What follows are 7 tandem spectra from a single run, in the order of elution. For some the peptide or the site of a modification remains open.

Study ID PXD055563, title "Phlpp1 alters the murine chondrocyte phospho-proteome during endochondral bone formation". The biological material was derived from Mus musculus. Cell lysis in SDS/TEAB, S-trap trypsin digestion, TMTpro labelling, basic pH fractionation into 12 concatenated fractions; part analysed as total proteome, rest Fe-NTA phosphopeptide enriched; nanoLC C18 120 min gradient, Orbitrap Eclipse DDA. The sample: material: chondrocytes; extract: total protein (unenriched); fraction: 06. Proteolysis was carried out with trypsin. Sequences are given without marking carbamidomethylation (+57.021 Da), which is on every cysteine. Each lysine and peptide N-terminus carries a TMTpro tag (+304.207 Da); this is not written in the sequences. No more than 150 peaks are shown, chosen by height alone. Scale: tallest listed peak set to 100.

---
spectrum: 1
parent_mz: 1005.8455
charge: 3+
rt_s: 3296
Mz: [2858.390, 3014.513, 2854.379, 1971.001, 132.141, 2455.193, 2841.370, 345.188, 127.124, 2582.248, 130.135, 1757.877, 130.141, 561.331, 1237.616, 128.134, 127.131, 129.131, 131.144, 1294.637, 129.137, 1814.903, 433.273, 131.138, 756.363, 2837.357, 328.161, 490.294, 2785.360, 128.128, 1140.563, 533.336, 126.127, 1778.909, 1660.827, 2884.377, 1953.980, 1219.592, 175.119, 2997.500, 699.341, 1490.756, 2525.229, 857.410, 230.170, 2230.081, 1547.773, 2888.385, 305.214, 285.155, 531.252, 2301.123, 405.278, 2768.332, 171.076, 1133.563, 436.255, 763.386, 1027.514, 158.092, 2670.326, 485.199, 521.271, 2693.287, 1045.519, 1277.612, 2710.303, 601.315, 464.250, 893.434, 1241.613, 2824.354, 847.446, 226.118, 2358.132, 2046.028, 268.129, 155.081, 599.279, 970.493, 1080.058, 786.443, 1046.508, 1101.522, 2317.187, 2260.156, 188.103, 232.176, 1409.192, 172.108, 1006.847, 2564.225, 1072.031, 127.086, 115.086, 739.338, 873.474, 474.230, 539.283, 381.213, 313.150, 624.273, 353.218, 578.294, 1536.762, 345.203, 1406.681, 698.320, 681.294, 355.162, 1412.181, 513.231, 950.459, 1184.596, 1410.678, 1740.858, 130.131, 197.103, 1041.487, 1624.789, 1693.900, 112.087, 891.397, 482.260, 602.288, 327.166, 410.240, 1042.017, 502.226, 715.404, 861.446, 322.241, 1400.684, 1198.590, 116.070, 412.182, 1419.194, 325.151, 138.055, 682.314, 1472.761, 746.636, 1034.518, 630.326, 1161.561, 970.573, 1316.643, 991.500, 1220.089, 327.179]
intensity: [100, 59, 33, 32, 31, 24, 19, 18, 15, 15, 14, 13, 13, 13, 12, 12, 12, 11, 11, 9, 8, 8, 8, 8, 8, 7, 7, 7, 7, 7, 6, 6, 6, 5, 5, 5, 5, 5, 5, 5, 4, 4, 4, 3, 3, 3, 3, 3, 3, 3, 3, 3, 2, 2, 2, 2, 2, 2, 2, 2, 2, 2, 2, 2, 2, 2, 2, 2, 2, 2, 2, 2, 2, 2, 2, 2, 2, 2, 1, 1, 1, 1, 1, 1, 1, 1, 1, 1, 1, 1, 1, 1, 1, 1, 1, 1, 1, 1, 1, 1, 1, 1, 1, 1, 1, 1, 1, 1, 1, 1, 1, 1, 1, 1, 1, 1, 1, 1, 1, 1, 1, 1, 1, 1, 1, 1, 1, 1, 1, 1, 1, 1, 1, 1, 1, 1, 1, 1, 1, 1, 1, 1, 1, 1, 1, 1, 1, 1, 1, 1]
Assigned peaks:
- y1, 175.119
- y3, 345.188
- y4, 474.230
- y5, 531.252
- y6, 602.288
- y7, 699.341
- y8, 756.363
- y9, 857.410
- y10, 970.493
- y11, 1027.514
- y12, 1140.563
- y13, 1237.616
- y14, 1294.637
- y16, 1490.756
- y17, 1547.773
- y18, 1660.827
- y19, 1757.877
- y20, 1814.903
- y21, 1971.001
- y23^2, 1072.031
- y24, 2230.081
- y25, 2301.123
- y26, 2358.132
- y27, 2455.193
- b1, 433.273
- b2, 490.294
- b3, 561.331
- b5, 715.404
- b6, 786.443
- b7, 873.474
- b9, 1045.519
- b10^2, 601.315
- b14^2, 763.386
- b16^2, 861.446
- b17, 1778.909
- b20, 2046.028
- b21^2, 1080.058
- b22, 2260.156
- b23, 2317.187
- y1-NH3, 158.092
- y3-H2O, 327.179
- y3-NH3, 328.161
- y7-NH3, 682.314
- y8-NH3, 739.338
- y14-NH3, 1277.612
- y19-NH3, 1740.858
- y21-NH3, 1953.980
- y22-H2O^2, 1034.518
- b10-NH3, 1184.596
- b11-NH3, 1241.613
- a1, 405.278
- a3, 533.336
- int(PG-CO), 127.086
- int(PG), 155.081
- int(P(ox)G), 171.076
- int(GAP), 226.118
- int(GPP(ox)), 268.129
- int(PGAS), 313.150
- int(GPP(ox)G), 325.151
- int(TGPA), 327.166
- int(PAGE), 355.162
- int(PP(ox)GL), 381.213
- int(PP(ox)GPV), 464.250
- int(PP(ox)GLT), 482.260
- int(PGASGD), 485.199
- int(PP(ox)GPVG), 521.271
- int(PP(ox)GLTG), 539.283
- imm. R-NH3, 112.087
- intact tag, 305.214
- tag reporter, 126.127
- tag reporter, 127.124
- tag reporter, 127.131
- tag reporter, 128.128
- tag reporter, 128.134
- tag reporter, 129.131
- tag reporter, 129.137
- tag reporter, 130.131
- tag reporter, 130.135
- tag reporter, 130.141
- tag reporter, 131.138
- tag reporter, 131.144
- tag reporter, 132.141
Proposed sequence: QGAPGASGDRGPP(ox)GPVGPP(ox)GLTGPAGEP(ox)GR - 0.75; else something else - 0.25

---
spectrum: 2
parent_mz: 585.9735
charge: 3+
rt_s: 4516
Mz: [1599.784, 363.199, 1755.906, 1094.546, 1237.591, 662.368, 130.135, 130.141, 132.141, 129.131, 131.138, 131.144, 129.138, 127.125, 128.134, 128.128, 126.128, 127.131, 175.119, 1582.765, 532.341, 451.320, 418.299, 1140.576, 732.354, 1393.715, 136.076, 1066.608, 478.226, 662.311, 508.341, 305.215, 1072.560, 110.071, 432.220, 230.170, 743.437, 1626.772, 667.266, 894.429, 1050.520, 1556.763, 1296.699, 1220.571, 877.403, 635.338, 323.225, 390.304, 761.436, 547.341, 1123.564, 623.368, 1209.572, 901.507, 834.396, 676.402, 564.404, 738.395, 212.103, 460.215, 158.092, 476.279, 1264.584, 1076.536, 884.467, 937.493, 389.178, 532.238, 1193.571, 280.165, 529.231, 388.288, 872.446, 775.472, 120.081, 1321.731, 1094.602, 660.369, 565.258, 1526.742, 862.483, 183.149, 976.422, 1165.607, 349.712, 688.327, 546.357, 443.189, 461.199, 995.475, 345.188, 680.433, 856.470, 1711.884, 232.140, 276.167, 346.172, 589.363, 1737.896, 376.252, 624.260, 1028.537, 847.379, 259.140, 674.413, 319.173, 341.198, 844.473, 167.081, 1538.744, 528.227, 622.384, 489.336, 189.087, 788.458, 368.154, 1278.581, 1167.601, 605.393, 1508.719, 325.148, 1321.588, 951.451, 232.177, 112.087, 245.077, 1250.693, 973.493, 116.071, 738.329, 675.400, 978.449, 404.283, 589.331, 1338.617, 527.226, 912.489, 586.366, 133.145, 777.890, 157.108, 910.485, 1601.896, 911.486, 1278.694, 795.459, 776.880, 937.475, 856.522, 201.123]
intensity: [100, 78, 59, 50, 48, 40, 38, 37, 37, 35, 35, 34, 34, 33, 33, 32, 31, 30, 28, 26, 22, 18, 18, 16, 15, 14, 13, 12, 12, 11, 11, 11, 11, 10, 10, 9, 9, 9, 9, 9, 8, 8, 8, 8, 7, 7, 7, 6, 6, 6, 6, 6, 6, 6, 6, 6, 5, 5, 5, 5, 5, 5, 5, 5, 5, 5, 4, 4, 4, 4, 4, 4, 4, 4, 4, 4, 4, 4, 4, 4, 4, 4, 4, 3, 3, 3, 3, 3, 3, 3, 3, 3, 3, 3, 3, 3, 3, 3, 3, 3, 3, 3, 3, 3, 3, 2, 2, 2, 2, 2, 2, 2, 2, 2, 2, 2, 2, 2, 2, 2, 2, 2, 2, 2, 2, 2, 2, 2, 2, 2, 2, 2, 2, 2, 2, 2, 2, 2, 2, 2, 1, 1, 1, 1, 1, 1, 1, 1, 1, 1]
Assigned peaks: no assignments
Proposed sequence: unidentified

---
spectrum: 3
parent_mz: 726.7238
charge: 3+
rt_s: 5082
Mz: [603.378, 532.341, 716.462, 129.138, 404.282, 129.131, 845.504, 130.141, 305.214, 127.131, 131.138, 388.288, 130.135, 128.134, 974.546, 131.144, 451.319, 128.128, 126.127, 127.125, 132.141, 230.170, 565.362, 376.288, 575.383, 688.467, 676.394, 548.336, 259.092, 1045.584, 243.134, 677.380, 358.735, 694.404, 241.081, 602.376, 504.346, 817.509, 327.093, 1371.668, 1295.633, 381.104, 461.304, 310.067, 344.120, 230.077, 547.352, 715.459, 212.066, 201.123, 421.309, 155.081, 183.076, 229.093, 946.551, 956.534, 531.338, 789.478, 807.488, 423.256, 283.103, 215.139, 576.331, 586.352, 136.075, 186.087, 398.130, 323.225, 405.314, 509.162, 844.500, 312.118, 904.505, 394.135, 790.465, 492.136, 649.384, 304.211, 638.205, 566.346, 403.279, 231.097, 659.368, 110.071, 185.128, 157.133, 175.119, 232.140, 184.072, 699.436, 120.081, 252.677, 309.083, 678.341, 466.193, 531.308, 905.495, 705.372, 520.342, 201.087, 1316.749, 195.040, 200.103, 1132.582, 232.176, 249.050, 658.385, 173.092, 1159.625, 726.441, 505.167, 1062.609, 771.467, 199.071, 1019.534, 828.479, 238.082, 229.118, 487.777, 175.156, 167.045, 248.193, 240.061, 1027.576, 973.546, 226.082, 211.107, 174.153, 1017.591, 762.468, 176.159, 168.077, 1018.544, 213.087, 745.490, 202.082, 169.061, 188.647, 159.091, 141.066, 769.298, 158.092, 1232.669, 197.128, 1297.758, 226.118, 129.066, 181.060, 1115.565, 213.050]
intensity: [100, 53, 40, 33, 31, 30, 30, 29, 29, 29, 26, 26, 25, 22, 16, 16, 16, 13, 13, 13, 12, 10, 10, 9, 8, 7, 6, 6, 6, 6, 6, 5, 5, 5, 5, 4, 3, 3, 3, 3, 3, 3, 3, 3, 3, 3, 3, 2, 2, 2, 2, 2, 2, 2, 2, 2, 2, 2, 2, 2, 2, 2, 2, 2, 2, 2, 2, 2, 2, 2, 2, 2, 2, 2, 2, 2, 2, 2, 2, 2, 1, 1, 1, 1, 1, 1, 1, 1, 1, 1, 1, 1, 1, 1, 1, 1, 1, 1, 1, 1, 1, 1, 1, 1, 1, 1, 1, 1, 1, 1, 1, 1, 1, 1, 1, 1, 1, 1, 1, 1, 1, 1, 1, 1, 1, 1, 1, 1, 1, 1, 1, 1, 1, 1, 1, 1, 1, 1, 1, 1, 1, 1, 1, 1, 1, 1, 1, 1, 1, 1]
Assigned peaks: no assignments
Proposed sequence: unassigned

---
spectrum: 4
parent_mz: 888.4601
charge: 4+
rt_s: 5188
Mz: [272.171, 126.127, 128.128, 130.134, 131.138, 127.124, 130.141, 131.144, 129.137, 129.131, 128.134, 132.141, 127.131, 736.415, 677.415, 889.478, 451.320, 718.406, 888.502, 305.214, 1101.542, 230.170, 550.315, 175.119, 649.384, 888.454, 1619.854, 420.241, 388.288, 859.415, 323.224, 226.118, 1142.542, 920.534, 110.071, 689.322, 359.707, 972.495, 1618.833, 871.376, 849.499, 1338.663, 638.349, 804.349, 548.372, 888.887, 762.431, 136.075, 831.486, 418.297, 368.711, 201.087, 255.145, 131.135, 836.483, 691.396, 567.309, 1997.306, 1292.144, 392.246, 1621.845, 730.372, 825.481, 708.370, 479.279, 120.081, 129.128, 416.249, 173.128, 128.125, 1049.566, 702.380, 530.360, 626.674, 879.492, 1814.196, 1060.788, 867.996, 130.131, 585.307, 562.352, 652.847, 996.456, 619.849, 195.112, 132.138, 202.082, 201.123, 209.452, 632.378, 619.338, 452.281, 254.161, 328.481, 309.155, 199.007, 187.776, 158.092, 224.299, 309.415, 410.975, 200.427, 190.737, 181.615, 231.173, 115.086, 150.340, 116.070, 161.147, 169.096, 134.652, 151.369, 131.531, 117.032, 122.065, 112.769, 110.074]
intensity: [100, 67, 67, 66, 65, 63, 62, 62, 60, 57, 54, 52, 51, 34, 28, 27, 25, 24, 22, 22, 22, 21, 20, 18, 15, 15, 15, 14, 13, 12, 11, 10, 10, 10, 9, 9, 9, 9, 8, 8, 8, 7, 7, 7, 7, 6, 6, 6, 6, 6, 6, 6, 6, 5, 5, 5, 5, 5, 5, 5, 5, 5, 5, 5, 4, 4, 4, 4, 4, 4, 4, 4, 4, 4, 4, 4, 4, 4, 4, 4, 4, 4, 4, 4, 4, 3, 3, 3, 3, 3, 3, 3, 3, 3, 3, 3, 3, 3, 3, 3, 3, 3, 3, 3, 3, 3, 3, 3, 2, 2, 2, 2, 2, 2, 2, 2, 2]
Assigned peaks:
- y1, 175.119
- y2, 272.171
- y7, 689.322
- y8, 804.349
- y11, 1142.542
- y13, 1338.663
- b1, 392.246
- b2, 479.279
- b3, 550.315
- b4, 649.384
- b5, 736.415
- b6, 849.499
- b7, 920.534
- y1-NH3, 158.092
- y2-H2O, 254.161
- y2-NH3, 255.145
- b5-H2O, 718.406
- b6-H2O, 831.486
- int(EEK), 691.396
- int(AEEK), 762.431
- intact tag, 305.214
- tag reporter, 126.127
- tag reporter, 127.124
- tag reporter, 127.131
- tag reporter, 128.125
- tag reporter, 128.128
- tag reporter, 128.134
- tag reporter, 129.128
- tag reporter, 129.131
- tag reporter, 129.137
- tag reporter, 130.131
- tag reporter, 130.134
- tag reporter, 130.141
- tag reporter, 131.135
- tag reporter, 131.138
- tag reporter, 131.144
- tag reporter, 132.138
- tag reporter, 132.141
Proposed sequence: SSAVSLAENGVMAEEKPVPQLN(deam)GSTGDPR selected as M+1 - 0.90
Modified residues: deamidation on N22; From protein: Constitutive coactivator of PPAR-gamma-like protein 1 (FAM120A, Q6A0A9); Species: Mus musculus

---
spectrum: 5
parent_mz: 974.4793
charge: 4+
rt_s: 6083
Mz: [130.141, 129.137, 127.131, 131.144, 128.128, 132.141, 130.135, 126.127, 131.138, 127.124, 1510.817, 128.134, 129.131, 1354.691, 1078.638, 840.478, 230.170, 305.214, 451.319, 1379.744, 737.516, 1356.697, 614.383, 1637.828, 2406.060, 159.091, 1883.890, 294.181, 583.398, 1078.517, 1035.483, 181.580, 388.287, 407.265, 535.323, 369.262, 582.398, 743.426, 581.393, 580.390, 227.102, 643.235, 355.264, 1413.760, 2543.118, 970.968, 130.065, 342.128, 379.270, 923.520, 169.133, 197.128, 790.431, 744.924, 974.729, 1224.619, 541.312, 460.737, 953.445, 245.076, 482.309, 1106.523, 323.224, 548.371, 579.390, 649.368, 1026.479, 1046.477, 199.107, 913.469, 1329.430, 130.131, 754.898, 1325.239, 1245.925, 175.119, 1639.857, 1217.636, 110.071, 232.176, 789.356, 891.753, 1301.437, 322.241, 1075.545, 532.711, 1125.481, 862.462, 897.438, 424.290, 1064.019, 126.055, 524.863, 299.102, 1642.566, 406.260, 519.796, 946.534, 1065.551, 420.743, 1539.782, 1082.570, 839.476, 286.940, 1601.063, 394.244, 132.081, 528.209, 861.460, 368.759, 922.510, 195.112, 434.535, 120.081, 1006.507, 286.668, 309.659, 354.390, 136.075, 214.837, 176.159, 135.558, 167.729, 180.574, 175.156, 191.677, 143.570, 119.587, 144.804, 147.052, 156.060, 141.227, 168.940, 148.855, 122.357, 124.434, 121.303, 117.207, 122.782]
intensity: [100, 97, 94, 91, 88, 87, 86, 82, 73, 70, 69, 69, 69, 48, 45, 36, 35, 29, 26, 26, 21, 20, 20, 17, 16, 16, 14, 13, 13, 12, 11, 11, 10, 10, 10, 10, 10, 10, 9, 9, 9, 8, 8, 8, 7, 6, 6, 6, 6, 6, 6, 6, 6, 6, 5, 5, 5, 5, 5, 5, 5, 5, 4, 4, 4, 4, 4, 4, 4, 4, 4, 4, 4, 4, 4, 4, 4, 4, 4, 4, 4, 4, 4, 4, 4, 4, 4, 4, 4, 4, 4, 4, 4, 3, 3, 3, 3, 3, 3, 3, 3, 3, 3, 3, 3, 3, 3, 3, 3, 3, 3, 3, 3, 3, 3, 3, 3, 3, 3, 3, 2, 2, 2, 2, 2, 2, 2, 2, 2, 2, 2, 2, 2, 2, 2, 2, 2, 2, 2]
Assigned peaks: no assignments
Proposed sequence: not identified

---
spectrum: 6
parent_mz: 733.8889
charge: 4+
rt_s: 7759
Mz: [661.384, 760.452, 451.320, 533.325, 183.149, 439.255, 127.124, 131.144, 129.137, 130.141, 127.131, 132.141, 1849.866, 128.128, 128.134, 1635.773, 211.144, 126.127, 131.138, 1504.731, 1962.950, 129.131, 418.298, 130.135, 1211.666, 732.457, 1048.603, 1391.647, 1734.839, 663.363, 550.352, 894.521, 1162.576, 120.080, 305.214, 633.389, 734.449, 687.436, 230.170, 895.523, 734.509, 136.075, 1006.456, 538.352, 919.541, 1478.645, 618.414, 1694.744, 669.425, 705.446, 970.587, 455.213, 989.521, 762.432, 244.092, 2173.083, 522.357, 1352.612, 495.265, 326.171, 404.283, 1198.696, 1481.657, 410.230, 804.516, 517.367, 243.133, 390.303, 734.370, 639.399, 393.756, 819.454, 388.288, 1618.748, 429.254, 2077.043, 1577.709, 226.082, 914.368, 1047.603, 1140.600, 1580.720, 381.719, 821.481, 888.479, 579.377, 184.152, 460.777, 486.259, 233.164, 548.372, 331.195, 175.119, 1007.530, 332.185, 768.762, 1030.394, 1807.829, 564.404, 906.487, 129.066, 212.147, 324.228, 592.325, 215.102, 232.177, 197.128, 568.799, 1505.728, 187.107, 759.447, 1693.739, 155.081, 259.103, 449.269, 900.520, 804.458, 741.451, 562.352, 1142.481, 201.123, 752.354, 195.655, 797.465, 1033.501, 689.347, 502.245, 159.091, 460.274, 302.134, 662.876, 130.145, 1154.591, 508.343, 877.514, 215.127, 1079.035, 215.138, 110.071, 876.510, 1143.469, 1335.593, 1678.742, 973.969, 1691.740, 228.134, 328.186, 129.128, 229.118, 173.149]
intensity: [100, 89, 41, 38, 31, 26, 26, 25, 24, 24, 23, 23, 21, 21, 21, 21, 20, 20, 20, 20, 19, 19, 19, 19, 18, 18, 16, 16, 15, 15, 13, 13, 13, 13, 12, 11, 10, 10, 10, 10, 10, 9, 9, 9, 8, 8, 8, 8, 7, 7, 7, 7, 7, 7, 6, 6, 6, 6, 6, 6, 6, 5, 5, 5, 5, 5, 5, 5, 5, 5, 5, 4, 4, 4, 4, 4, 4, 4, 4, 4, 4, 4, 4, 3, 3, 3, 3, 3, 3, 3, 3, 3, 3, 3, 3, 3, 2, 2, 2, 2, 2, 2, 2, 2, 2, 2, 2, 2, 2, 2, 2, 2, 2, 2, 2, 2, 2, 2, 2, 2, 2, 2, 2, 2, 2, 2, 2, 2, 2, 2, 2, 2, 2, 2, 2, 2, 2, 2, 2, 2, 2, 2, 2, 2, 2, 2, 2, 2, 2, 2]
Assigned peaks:
- y1, 451.320
- y2, 579.377
- y4, 821.481
- y7, 1162.576
- y9, 1391.647
- y10, 1504.731
- y11, 1635.773
- y12, 1734.839
- y13, 1849.866
- y14, 1962.950
- y16, 2173.083
- b1, 418.298
- b2, 533.325
- b3, 661.384
- b4, 760.452
- b6, 970.587
- b8, 1198.696
- y2-NH3, 562.352
- y4-NH3, 804.458
- y11-NH3, 1618.748
- a1, 390.303
- a3, 633.389
- a4, 732.457
- int(PI-CO), 183.149
- int(DV-CO), 187.107
- int(VP), 197.128
- int(ID-CO), 201.123
- int(PI), 211.144
- int(DV), 215.102
- int(QV), 228.134
- int(ID), 229.118
- int(DQ), 244.092
- int(PII), 324.228
- int(IDV), 328.186
- int(PIID), 439.255
- imm. F, 120.080
- intact tag, 305.214
- tag reporter, 126.127
- tag reporter, 127.124
- tag reporter, 127.131
- tag reporter, 128.128
- tag reporter, 128.134
- tag reporter, 129.128
- tag reporter, 129.131
- tag reporter, 129.137
- tag reporter, 130.135
- tag reporter, 130.141
- tag reporter, 130.145
- tag reporter, 131.138
- tag reporter, 131.144
- tag reporter, 132.141
- int(PI-CO)+i, 184.152
- int(PI)+i, 212.147
- y10+i, 1505.728
Proposed sequence: IDQVPIIDVMINDFGDQNQK plus a sodium ion in place of a proton (+21.982 Da), site not determined - 0.90
From protein: Collagen alpha-1(XI) chain (Col11a1, Q61245); Species: Mus musculus

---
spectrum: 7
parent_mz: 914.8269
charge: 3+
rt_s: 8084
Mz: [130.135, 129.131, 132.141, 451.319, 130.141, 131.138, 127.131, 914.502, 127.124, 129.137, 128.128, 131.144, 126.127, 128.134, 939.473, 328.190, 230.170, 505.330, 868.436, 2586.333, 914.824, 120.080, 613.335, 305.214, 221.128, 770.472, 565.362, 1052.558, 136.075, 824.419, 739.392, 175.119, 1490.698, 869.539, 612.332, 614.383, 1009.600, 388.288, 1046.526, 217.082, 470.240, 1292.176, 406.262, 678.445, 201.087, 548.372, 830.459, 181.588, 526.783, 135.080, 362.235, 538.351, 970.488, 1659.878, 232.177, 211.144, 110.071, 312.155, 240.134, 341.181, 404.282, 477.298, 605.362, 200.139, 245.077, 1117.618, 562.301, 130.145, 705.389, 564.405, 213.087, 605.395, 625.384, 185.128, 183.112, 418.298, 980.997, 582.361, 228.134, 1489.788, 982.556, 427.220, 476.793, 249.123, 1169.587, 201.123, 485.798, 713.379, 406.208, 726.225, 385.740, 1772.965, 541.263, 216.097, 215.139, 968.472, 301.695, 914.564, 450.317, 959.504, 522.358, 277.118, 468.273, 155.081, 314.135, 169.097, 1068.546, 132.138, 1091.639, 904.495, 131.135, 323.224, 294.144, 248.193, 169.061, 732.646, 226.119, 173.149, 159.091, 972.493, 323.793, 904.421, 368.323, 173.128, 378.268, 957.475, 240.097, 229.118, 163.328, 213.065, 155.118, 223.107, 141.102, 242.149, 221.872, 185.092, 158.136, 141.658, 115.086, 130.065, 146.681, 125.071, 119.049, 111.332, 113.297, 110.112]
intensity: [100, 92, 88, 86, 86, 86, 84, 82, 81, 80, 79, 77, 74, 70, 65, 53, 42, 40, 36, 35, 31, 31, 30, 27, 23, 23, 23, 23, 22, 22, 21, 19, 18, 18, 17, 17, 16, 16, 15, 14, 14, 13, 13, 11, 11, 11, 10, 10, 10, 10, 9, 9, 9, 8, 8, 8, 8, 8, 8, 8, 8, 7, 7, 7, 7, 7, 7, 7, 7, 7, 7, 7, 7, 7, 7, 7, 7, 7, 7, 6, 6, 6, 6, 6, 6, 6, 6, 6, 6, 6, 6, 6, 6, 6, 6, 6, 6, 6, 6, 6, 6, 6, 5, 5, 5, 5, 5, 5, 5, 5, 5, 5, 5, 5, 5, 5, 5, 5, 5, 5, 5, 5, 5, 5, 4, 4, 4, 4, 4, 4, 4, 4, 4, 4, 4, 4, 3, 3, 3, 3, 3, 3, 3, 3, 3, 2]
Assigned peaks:
- y1, 451.319
- y2, 582.361
- y6, 982.556
- y11, 1489.788
- y13, 1659.878
- y13^2, 830.459
- y14, 1772.965
- b1, 362.235
- b4, 713.379
- b6, 970.488
- parent^3, 914.824
- imm. Y, 136.075
- imm. W, 159.091
- intact tag, 305.214
- tag reporter, 126.127
- tag reporter, 127.124
- tag reporter, 127.131
- tag reporter, 128.128
- tag reporter, 128.134
- tag reporter, 129.131
- tag reporter, 129.137
- tag reporter, 130.135
- tag reporter, 130.141
- tag reporter, 130.145
- tag reporter, 131.135
- tag reporter, 131.138
- tag reporter, 131.144
- tag reporter, 132.138
- tag reporter, 132.141
Proposed sequence: GYTSWAIGLSVADLAESIMK with a sodium ion in place of a proton (+21.982 Da) (unlocalised) - 0.40; else something else - 0.60